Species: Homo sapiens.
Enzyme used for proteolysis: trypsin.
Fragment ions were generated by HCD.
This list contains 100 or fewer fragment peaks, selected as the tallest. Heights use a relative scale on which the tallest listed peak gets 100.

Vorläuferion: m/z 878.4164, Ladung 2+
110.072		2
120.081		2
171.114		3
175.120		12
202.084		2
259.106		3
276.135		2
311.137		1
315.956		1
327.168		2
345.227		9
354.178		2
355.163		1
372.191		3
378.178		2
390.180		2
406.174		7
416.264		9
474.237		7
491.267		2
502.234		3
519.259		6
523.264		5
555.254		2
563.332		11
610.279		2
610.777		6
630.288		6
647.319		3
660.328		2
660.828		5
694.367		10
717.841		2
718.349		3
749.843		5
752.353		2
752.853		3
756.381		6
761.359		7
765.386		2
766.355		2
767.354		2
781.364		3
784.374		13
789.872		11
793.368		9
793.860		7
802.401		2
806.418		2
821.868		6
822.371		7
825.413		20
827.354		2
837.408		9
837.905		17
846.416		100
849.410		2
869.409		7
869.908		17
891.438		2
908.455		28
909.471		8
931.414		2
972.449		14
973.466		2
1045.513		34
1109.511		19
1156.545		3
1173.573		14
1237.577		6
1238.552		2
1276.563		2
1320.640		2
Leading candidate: IGSNFQHM(+15.99)MMFAGLR
Confidence in the match: confident, 99%
Not ruled out: n/a
Elemental formula: C76H118N22O20S3; From protein: Sodium/hydrogen exchanger 6 (SLC9A6, Q92581)
Peak assignments:
ion	m/z
Imm-H	110.072
Imm-F	120.081
b2	171.114
y1	175.120
int. GSN	259.106
int. FAG	276.135
y3	345.227
b4-18	354.178
b4-17	355.163
b4	372.191
int. NFQ	390.180
int. GSNF	406.174
y4	416.264
a5	491.267
b5-17	502.234
b5	519.259
y9-64^2+	523.264
y9^2+	555.254
y5	563.332
y10-17^2+	610.777
b6-17	630.288
b6	647.319
y6	694.367
y12-64^2+	717.841
y12-64^2+ isotope	718.349
y12^2+	749.843
a7	756.381
y13-64^2+	761.359
b7-17	767.354
b7	784.374
y14-64^2+	789.872
y13^2+	793.368
y14^2+	821.868
y14^2+ isotope	822.371
y7	825.413
parent-64^2+	846.416
parent-18^2+	869.409
parent-17^2+	869.908
y8-64	908.455
b8	931.414
y8	972.449
y9-64	1045.513
y9	1109.511
y10-64	1173.573
y10	1237.577
b11-64	1276.563
y11-64	1320.640